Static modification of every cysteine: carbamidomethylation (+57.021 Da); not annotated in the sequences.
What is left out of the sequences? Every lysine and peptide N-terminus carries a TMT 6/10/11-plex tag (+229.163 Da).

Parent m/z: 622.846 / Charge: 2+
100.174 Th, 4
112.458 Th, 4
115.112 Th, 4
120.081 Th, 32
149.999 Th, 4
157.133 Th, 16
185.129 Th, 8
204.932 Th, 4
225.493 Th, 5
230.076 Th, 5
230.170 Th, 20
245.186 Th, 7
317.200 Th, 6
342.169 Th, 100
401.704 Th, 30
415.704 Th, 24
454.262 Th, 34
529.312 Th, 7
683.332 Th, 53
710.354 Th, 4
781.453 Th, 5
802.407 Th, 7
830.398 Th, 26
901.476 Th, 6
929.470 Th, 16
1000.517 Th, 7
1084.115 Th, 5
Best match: SHNDFVAIL (high, 99%)
Molecular formula: C54[13C]4H90N13[15N]O16
Explained intensity: 81%
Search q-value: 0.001
Protein match: 5'-AMP-activated protein kinase subunit beta-2 (PRKAB2, O43741)
Taxon: Homo sapiens
Neutral mass: 1243.677 Da
Cleavage: one end was not made by the enzyme
Labelled peaks: 245.186 y2 | 317.200 b1 | 454.262 b2 | 683.332 b4 | 342.169 b4²⁺ | 830.398 b5 | 415.704 b5²⁺ | 929.470 b6 | 802.407 a5 | 901.476 a6 | 157.133 internal AI-CO | 185.129 internal AI | 230.076 internal ND | 120.081 immonium F | 230.170 cleaved tag

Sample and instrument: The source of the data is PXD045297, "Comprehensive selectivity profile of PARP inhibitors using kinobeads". Source species: Homo sapiens. The sample: material: lysate mix of HEK293, K-562, HepG2 cells and placenta; method: kinobeads pull-down, TMT labelled. Proteins were cut into peptides with trypsin.